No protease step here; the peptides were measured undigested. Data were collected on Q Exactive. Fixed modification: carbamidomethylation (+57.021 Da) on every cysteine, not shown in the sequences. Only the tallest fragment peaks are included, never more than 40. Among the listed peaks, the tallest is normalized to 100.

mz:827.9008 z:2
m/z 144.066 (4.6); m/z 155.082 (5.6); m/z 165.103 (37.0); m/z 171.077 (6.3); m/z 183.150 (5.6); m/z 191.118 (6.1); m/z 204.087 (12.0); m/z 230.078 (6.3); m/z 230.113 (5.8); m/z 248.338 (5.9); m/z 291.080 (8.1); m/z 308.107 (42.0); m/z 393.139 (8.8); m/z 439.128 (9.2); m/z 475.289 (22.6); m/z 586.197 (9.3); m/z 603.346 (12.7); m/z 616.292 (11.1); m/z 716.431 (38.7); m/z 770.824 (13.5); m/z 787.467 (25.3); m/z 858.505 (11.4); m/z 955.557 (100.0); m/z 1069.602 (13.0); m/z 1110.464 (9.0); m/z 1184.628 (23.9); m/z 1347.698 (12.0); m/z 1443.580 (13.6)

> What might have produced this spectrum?
FCYDNPAALQTQVK, almost certain, 99%

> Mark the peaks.
230.078 is int(DN), 230.113 is int(QT), 308.107 is b2, 393.139 is int(YDN), 439.128 is int(CYD), 475.289 is y4, 586.197 is b4, 603.346 is y5, 716.431 is y6, 787.467 is y7, 858.505 is y8, 955.557 is y9, 1069.602 is y10, 1184.628 is y11, 1347.698 is y12